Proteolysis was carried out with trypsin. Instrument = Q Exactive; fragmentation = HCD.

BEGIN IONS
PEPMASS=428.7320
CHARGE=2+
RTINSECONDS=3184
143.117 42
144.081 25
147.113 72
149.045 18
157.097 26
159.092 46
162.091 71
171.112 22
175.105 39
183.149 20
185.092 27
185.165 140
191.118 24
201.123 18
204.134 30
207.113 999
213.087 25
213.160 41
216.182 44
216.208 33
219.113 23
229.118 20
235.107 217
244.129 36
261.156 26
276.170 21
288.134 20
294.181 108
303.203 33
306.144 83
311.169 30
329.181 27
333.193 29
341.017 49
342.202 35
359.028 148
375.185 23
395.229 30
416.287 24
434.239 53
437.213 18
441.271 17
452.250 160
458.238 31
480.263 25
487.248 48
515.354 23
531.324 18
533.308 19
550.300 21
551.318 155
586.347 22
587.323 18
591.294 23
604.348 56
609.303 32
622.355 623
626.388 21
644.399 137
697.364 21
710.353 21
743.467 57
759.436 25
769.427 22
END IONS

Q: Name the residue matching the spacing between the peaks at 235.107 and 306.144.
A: Gap: 71.037 | Match: alanine (A) | Residue mass: 71.037

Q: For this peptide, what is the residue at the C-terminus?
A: Lysine (K).

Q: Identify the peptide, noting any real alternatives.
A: SFAVGTFK, probability 99%

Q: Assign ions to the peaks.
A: 207.113 a2 | 622.355 y6 | 235.107 b2 | 452.250 y4 | 551.318 y5 | 294.181 y2 | 306.144 b3 | 147.113 y1 | 604.348 y6-H2O | 434.239 y4-H2O | 143.117 internal AV-CO | 395.229 y3 | 329.181 internal AVGT | 157.097 internal VG | 191.118 internal FA-CO | 219.113 internal FA | 171.112 internal AV | 769.427 y7 | 710.353 b7 | 276.170 y2-H2O | 288.134 b3-H2O | 533.308 y5-H2O
Probable co-eluting peptide: IVEVLVGK [z=2] - 204.134 y2 | 213.160 b2 | 303.203 y3 | 342.202 b3 | 416.287 y4 | 441.271 b4 | 515.354 y5 | 644.399 y6 | 743.467 y7